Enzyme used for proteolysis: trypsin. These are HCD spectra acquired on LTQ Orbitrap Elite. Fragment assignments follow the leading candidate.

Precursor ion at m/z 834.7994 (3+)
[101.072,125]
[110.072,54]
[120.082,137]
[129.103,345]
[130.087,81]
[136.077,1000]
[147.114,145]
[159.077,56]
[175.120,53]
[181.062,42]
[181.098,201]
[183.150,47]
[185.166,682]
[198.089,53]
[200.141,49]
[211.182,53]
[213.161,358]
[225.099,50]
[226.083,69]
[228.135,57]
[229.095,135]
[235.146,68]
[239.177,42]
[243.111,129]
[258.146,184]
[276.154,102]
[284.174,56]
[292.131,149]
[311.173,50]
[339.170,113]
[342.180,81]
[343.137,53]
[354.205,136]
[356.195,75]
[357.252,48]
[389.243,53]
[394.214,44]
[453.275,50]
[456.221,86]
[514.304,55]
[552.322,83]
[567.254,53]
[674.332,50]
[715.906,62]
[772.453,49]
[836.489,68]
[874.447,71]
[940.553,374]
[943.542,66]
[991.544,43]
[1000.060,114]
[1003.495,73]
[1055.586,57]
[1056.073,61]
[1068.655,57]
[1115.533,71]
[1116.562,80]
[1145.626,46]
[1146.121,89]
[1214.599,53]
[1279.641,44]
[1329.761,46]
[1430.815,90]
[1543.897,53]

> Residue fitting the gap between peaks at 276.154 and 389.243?
Gap of 113.089 observed, consistent with residue mass 113.084 for leucine or isoleucine (L/I).

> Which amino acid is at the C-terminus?
Lysine (K)

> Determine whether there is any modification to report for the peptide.
None to report.

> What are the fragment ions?
ion	m/z
imm Q	101.07
imm F	120.08
y1-H2O	129.10
y1-NH3	130.09
imm Y	136.08
y1	147.11
a2	185.17
internal-NL-CO	200.14
b2	213.16
internal-NL	228.14
internal-NN	229.10
internal-QN	243.11
y2-H2O	258.15
y2	276.15
internal-YQ	292.13
internal-NNL	342.18
internal-NNN	343.14
y3	389.24
internal-NNNL	456.22
internal-PINNL	552.32
y12++	715.91
y13++	772.45
y8	940.55
y17-NH3++	991.54
y17++	1000.06
y18-NH3++	1055.59
y9	1068.66
y19++	1145.63
y19++ M+1	1146.12
y11	1329.76
y12	1430.82
y13	1543.90

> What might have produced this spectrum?
LVYQNNNLLTNFKPINNLIEK, probability 99%

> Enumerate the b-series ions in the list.
b2.

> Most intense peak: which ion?
You are looking at imm Y at m/z 136.077, which corresponds to the immonium ion of tyrosine.

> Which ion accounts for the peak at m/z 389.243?
That peak, m/z 389.243, is y3: the last 3 residues (IEK), charge 1+.